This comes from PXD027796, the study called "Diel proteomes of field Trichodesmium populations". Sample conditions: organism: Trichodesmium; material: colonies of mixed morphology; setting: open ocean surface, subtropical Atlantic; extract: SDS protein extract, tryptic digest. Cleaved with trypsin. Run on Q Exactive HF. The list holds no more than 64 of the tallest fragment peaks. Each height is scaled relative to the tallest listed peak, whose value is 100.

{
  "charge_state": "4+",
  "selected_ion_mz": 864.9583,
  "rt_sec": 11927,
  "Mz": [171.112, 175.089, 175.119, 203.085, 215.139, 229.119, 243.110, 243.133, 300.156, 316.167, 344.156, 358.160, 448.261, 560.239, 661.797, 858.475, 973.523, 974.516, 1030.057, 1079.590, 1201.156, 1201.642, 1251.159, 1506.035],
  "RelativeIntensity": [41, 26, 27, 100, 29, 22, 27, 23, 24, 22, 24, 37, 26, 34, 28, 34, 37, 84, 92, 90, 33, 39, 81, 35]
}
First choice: AMLEDIAVLTGGQVITEDAGLKLENAKLDMLGK
Chance of being right: 90%
Mods: none | Monoisotopic mass: 3455.8255 Da | Precursor error: -6.2 ppm | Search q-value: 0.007 | Measured neutral mass: 3455.804 Da | Residues the ladder does not order: A1-M2, E4-D5, I6-L9, T10-Q13, T16-E17, D18-D29, M30-K33
Annotated peaks:
171.112	AV internal
175.089	a2
203.085	b2
215.139	LT internal
229.119	DI internal
243.110	GGQ internal
243.133	LE internal
300.156	DIA internal
316.167	b3
344.156	TGGQ internal
358.160	LED internal
448.261	y4
560.239	b5
858.475	y16^2
973.523	y18^2
1030.057	y19^2
1079.590	y20^2
1251.159	y24^2